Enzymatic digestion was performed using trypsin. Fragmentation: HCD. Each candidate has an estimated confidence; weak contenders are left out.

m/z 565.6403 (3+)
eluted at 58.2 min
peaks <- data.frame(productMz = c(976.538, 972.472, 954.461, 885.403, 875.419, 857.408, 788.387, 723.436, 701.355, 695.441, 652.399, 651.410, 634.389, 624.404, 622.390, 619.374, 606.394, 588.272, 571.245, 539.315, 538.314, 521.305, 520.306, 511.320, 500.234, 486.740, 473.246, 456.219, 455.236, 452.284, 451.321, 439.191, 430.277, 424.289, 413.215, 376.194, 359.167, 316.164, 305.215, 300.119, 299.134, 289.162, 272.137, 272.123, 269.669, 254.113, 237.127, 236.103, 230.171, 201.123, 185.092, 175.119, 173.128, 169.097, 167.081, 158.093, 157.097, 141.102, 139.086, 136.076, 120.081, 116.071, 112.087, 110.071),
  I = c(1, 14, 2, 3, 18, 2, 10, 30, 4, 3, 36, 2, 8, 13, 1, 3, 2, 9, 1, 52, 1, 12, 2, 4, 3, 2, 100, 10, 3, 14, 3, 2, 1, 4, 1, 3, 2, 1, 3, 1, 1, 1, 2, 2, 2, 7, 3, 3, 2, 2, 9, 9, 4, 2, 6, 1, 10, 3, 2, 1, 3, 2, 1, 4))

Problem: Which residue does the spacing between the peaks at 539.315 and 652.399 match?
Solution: The spacing comes out at 113.084. That corresponds to leucine or isoleucine (L/I), residue mass 113.084.

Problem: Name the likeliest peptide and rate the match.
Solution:
1) [+304.2071]-FSIAPSSLDPSNR: 99%

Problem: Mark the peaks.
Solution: Imm-R-NH3 at 112.087, Imm-F at 120.081, internal AP-CO at 141.102, internal PS-CO at 157.097, y1-NH3 at 158.093, internal PS-H2O at 167.081, internal AP at 169.097, internal SI-CO at 173.128, y1 at 175.119, internal PS at 185.092, internal SI at 201.123, y4++ at 237.127, internal PSS-H2O at 254.113, internal PSS at 272.123, y2-NH3 at 272.137, y2 at 289.162, internal PSN at 299.134, internal DPS at 300.119, tag ion at 305.215, y3-NH3 at 359.167, y3 at 376.194, a1 at 424.289, b1 at 452.284, y4-H2O at 455.236, y4-NH3 at 456.219, y4 at 473.246, y9++ at 486.740, internal PSSLD at 500.234, a2 at 511.320, b2-H2O at 521.305, b2 at 539.315, y5-NH3 at 571.245, y5 at 588.272, a3 at 624.404, b3-H2O at 634.389, b3 at 652.399, a4 at 695.441, y6 at 701.355, b4 at 723.436, y7 at 788.387, y8-H2O at 857.408, y8 at 875.419, y9-H2O at 954.461, y9 at 972.472, b7-H2O at 976.538

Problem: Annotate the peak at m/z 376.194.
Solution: Peak at m/z 376.194, assigned y3: the last 3 residues (SNR), charge 1+.

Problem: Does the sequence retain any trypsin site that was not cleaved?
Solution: No missed cleavages.